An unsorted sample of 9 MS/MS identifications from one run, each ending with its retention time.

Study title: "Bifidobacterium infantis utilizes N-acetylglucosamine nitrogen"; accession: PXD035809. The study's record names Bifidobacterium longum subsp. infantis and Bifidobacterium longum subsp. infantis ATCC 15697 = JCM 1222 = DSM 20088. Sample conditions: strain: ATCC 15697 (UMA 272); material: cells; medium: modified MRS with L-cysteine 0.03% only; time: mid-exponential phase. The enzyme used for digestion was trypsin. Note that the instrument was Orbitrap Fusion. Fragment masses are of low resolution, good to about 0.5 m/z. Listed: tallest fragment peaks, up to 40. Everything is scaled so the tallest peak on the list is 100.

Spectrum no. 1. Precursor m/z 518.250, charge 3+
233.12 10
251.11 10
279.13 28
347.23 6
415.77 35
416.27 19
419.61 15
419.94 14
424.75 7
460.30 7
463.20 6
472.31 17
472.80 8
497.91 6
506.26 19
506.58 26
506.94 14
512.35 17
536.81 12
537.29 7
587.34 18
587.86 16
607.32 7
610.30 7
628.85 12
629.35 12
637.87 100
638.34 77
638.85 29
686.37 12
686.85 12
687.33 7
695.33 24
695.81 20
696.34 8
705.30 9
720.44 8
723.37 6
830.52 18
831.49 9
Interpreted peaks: a2 (251.11) | b2 (279.13) | y7++ (415.77) | y8++ (472.31) | p-H2O+++ (512.35) | y9++ (536.81) | y10++ (587.34) | b5 (610.30) | y11++ (637.87) | b6-H2O (705.30) | b6 (723.37) | y7 (830.52) | y7 isotope (831.49)
ID: YDTTEIPDDLKDK [0.99]
Elution time: 23.8 minutes

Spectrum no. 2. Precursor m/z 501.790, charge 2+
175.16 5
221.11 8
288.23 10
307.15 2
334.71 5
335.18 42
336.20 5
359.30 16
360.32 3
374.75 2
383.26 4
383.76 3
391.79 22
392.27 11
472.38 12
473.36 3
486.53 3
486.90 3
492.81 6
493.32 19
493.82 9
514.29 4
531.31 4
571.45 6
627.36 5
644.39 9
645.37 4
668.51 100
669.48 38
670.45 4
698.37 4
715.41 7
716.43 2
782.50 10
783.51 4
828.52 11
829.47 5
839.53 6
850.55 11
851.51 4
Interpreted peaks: y1 (175.16) | b2 (221.11) | y2 (288.23) | a3 (307.15) | b3 (335.18) | y3 (359.30) | y3 isotope (360.32) | y7++ (391.79) | y4 (472.38) | y4 isotope (473.36) | p-H2O++ (492.81) | b5-NH3 (514.29) | b5 (531.31) | y5 (571.45) | b6-NH3 (627.36) | b6 (644.39) | b6 isotope (645.37) | y6 (668.51) | y6 isotope (669.48) | b7-NH3 (698.37) | b7 (715.41) | b7 isotope (716.43) | y7 (782.50) | y7 isotope (783.51) | b8 (828.52) | b8 isotope (829.47) | y8 (839.53)
ID: YGNPVLAIR [0.99]
Elution time: 26.2 minutes

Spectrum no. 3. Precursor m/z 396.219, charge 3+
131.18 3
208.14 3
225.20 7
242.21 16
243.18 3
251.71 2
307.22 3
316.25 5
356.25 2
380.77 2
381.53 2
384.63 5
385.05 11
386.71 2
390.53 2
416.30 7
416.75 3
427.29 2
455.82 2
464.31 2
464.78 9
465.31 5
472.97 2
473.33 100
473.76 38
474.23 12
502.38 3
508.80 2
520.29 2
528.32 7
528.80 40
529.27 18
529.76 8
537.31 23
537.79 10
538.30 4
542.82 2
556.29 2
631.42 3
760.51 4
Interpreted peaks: b2-NH3 (225.20) | b2 (242.21) | y4++ (251.71) | b3 (356.25) | y7++ (416.30) | b4 (427.29) | y8++ (473.33) | y4 (502.38) | y9++ (537.31) | b5 (556.29) | y5 (631.42) | y6 (760.51)
ID: LQNAEENLKK [0.99]
Elution time: 14.0 minutes

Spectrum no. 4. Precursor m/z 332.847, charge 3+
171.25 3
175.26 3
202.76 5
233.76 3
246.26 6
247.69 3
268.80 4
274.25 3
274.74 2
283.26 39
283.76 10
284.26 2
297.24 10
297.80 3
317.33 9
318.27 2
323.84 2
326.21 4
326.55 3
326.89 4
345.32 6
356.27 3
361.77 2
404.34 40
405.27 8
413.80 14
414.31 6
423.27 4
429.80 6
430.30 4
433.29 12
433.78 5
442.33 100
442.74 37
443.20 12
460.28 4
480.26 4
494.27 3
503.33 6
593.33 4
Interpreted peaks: b2 (171.25) | y1 (175.26) | y2 (246.26) | b5++ (247.69) | b6++ (297.24) | y3 (317.33) | y7++ (356.27) | y4 (404.34) | y8++ (413.80) | b4 (423.27) | y9-H2O++ (433.29) | y9++ (442.33) | b5 (494.27) | y5 (503.33) | b6 (593.33)
ID: LGDHAVSAAR [0.99]
Elution time: 13.3 minutes

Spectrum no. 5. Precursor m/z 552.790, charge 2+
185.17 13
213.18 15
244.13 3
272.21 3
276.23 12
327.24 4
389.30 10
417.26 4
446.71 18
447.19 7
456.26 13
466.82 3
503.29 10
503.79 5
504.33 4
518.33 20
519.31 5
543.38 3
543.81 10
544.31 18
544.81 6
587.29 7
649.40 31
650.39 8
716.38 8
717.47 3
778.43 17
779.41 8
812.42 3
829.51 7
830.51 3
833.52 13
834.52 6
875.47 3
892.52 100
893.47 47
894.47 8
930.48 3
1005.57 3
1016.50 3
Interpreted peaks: a2 (185.17) | b2 (213.18) | y2 (276.23) | b3 (327.24) | y3 (389.30) | y7++ (446.71) | b4 (456.26) | y8++ (503.29) | y4 (518.33) | y4 isotope (519.31) | p-H2O++ (543.81) | b5 (587.29) | y5 (649.40) | y5 isotope (650.39) | b6 (716.38) | b6 isotope (717.47) | y6 (778.43) | y6 isotope (779.41) | b7-NH3 (812.42) | b7 (829.51) | b7 isotope (830.51) | y7-NH3 (875.47) | y7 (892.52) | y7 isotope (893.47) | b8 (930.48) | y8 (1005.57)
ID: VLNEMELTR [0.99]
Elution time: 24.3 minutes

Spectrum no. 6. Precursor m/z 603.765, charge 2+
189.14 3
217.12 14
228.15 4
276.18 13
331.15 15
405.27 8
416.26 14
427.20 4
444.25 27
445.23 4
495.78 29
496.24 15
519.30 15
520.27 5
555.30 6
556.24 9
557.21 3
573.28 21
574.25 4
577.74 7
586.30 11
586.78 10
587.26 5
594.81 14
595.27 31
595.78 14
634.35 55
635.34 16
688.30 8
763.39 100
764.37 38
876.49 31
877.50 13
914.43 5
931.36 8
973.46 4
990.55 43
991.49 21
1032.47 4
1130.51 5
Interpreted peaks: a2 (189.14) | b2 (217.12) | y2 (276.18) | b3 (331.15) | y3 (405.27) | a4 (416.26) | b4-NH3 (427.20) | b4 (444.25) | b4 isotope (445.23) | y8++ (495.78) | y4 (519.30) | y4 isotope (520.27) | b5-H2O (555.30) | b5-NH3 (556.24) | b5-NH3 isotope (557.21) | b5 (573.28) | b5 isotope (574.25) | p-H2O++ (594.81) | y5 (634.35) | y5 isotope (635.34) | b6 (688.30) | y6 (763.39) | y6 isotope (764.37) | y7 (876.49) | y7 isotope (877.50) | b8-NH3 (914.43) | b8 (931.36) | y8-NH3 (973.46) | y8 (990.55) | y8 isotope (991.49) | b9 (1032.47)
ID: SENLEDNETR [0.99]
Elution time: 15.1 minutes

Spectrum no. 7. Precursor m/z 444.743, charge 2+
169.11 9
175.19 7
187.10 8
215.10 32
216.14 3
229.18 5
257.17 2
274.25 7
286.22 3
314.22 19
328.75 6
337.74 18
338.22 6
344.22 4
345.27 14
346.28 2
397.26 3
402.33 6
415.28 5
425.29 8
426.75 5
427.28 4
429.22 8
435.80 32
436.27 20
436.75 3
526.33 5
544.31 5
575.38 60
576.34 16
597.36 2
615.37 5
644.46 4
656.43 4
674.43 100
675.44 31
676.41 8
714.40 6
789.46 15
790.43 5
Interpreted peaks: y1 (175.19) | a2 (187.10) | b2 (215.10) | y2-NH3 (257.17) | y2 (274.25) | a3 (286.22) | b3 (314.22) | y6++ (337.74) | y3 (345.27) | a4 (415.28) | b4-H2O (425.29) | y4-NH3 (429.22) | p-H2O++ (435.80) | b5-H2O (526.33) | b5 (544.31) | y5 (575.38) | y5 isotope (576.34) | b6-H2O (597.36) | b6 (615.37) | y6-H2O (656.43) | y6 (674.43) | y6 isotope (675.44) | b7 (714.40) | y7 (789.46) | y7 isotope (790.43)
ID: VDVETAVR [0.99]
Elution time: 19.3 minutes

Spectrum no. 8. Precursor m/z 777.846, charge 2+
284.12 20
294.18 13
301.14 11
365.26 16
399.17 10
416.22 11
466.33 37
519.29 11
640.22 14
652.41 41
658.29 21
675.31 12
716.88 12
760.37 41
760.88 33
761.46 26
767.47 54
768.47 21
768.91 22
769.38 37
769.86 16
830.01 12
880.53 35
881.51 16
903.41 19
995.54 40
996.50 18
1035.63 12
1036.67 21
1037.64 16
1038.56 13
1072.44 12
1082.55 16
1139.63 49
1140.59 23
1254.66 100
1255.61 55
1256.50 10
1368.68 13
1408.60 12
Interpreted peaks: b2-NH3 (284.12) | y2 (294.18) | b2 (301.14) | y3 (365.26) | b3-NH3 (399.17) | b3 (416.22) | y4 (466.33) | y5 (652.41) | b6-NH3 (658.29) | b6 (675.31) | y6 (767.47) | y6 isotope (768.47) | p-H2O++ (768.91) | y7 (880.53) | y7 isotope (881.51) | b8 (903.41) | y8 (995.54) | y8 isotope (996.50) | b9-NH3 (1072.44) | y9 (1082.55) | y10 (1139.63) | y10 isotope (1140.59) | y11 (1254.66) | y11 isotope (1255.61) | y12 (1368.68) | b12 (1408.60)
ID: WNDGSDIDWTAFK [0.99]
Elution time: 34.5 minutes

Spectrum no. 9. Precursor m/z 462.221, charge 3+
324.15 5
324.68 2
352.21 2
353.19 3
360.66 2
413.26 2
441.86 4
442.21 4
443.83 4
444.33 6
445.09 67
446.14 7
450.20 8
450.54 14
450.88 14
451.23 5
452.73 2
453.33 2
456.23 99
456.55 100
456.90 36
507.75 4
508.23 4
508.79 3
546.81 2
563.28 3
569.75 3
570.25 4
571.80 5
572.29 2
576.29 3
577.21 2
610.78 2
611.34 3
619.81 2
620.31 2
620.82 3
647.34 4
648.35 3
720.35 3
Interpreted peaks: b3-H2O (353.19) | p-H2O+++ (456.55) | y8++ (507.75) | b4 (508.23) | y9++ (571.80) | y4 (576.29) | y5 (647.34)
ID: ELQHTEAYHEK [0.99]
Elution time: 12.2 minutes